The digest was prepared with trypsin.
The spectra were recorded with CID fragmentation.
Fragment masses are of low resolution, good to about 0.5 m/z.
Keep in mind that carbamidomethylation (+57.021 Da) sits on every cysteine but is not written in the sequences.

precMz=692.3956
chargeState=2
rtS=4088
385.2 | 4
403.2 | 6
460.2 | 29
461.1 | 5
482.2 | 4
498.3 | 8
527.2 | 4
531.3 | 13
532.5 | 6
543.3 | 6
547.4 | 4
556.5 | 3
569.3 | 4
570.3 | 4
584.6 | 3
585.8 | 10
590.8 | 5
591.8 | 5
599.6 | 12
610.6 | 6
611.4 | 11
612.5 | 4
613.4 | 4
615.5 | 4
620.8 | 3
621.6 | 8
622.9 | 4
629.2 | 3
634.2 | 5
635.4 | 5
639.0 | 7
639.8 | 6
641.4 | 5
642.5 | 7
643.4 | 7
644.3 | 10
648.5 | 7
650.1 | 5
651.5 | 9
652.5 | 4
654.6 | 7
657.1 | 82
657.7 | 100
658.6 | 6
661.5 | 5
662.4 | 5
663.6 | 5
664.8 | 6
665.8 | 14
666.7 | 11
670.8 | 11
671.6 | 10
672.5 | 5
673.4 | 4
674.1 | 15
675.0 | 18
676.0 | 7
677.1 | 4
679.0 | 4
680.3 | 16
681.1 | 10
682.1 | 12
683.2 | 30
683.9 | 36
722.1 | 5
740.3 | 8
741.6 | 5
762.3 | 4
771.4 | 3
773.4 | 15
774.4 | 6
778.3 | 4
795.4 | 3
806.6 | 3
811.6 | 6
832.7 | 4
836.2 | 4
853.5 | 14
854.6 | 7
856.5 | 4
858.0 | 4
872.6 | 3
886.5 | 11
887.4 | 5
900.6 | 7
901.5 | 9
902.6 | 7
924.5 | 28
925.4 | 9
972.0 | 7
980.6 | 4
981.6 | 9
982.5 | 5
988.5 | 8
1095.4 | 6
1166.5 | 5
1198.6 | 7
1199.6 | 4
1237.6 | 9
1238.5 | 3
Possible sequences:
  LAAELLELAGNAAK (confidence 50%)
  LAAEILELAGNAAK (confidence 50%)
The sequence fits with Ile and with Leu.
Precursor neutral mass: 1382.777 Da
Fragment ions for the first candidate: 403.2 -> y4; 460.2 -> y5; 531.3 -> y6; 644.3 -> y7; 773.4 -> y8; 886.5 -> y9; 498.3 -> b5; 611.4 -> b6; 740.3 -> b7; 853.5 -> b8; 924.5 -> b9; 981.6 -> b10; 1166.5 -> b12; 1237.6 -> b13; 683.2 -> precursor-H2O++; 461.1 -> y5 13C; 532.5 -> y6 13C; 612.5 -> b6 13C; 774.4 -> y8 13C; 854.6 -> b8 13C; 887.4 -> y9 13C; 925.4 -> b9 13C; 1238.5 -> b13 13C